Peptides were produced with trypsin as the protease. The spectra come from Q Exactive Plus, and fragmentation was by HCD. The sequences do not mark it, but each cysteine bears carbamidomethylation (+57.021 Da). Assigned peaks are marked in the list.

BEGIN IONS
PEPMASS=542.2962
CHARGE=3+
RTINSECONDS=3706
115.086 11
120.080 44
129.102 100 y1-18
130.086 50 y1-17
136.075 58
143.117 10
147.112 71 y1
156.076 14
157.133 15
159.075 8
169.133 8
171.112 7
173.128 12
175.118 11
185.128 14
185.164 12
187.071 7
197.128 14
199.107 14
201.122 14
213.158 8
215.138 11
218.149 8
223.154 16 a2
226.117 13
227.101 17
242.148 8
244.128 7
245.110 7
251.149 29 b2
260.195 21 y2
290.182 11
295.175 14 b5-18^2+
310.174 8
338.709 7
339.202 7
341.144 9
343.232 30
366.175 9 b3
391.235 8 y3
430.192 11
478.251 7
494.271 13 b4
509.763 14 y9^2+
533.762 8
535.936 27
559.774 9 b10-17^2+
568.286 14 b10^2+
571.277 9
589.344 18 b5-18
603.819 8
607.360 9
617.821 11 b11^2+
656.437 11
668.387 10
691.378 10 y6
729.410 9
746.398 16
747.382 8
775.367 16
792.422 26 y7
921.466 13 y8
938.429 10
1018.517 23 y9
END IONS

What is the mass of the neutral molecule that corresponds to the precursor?
1623.867 Da, which is the difference m/z − 1.00728 multiplied by 3.

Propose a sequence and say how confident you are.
{"HLDKLPETSNVMLK": "high, 99%"}